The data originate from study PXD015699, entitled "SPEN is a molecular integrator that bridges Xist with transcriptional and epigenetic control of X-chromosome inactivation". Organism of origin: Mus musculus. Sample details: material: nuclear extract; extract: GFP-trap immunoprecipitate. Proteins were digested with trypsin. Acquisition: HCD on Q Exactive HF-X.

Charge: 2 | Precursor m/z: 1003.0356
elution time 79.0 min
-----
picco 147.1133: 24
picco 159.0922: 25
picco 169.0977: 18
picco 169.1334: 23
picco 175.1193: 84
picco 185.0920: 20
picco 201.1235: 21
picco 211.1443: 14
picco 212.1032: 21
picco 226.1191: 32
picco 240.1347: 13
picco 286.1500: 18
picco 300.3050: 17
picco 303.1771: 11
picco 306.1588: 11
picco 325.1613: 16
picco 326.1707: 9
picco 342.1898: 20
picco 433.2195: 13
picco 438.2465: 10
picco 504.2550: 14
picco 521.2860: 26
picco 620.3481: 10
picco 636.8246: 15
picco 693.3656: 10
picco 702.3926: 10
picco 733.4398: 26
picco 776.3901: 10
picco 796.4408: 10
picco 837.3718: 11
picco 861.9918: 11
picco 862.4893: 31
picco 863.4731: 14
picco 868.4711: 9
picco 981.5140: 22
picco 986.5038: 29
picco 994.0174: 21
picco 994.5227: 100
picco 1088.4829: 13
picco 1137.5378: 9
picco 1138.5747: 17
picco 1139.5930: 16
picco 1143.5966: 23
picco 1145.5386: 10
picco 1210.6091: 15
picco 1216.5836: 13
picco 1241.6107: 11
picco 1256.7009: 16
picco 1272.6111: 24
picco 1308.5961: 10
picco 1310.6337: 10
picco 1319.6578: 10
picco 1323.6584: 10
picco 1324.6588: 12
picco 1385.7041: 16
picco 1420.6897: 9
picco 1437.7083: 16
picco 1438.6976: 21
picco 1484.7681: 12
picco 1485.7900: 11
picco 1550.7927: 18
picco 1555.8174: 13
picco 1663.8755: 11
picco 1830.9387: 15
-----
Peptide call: ANRLLNNAFEELVAFQR
How sure: secure
Not ruled out: none close
Modified residues: none
Chemical formula: C89H141N27O26
Calculated mass: 2004.0541 Da
Error: +1.3 ppm
Matched intensity: 54%
Backbone bonds with an ion: 13 of 16
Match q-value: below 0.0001
Peak assignments:
-----
picco 147.1133: 24 = none
picco 159.0922: 25 = none
picco 169.0977: 18 = none
picco 169.1334: 23 = none
picco 175.1193: 84 = y1+
picco 185.0920: 20 = none
picco 201.1235: 21 = none
picco 211.1443: 14 = none
picco 212.1032: 21 = none
picco 226.1191: 32 = none
picco 240.1347: 13 = none
picco 286.1500: 18 = y2-NH3+
picco 300.3050: 17 = none
picco 303.1771: 11 = y2+
picco 306.1588: 11 = none
picco 325.1613: 16 = b3-NH3+
picco 326.1707: 9 = none
picco 342.1898: 20 = b3+
picco 433.2195: 13 = y3-NH3+
picco 438.2465: 10 = b4-NH3+
picco 504.2550: 14 = y4-NH3+
picco 521.2860: 26 = y4+
picco 620.3481: 10 = y5+
picco 636.8246: 15 = b11++
picco 693.3656: 10 = b12++
picco 702.3926: 10 = none
picco 733.4398: 26 = y6+
picco 776.3901: 10 = none
picco 796.4408: 10 = b7+
picco 837.3718: 11 = none
picco 861.9918: 11 = none
picco 862.4893: 31 = y7+
picco 863.4731: 14 = none
picco 868.4711: 9 = none
picco 981.5140: 22 = none
picco 986.5038: 29 = none
picco 994.0174: 21 = p-H2O++
picco 994.5227: 100 = p-NH3++
picco 1088.4829: 13 = none
picco 1137.5378: 9 = none
picco 1138.5747: 17 = y9+
picco 1139.5930: 16 = none
picco 1143.5966: 23 = b10+
picco 1145.5386: 10 = none
picco 1210.6091: 15 = none
picco 1216.5836: 13 = none
picco 1241.6107: 11 = none
picco 1256.7009: 16 = none
picco 1272.6111: 24 = b11+
picco 1308.5961: 10 = none
picco 1310.6337: 10 = none
picco 1319.6578: 10 = none
picco 1323.6584: 10 = y11+
picco 1324.6588: 12 = y11+ isotope
picco 1385.7041: 16 = b12+
picco 1420.6897: 9 = y12-NH3+
picco 1437.7083: 16 = y12+
picco 1438.6976: 21 = none
picco 1484.7681: 12 = b13+
picco 1485.7900: 11 = none
picco 1550.7927: 18 = y13+
picco 1555.8174: 13 = b14+
picco 1663.8755: 11 = y14+
picco 1830.9387: 15 = b16+
-----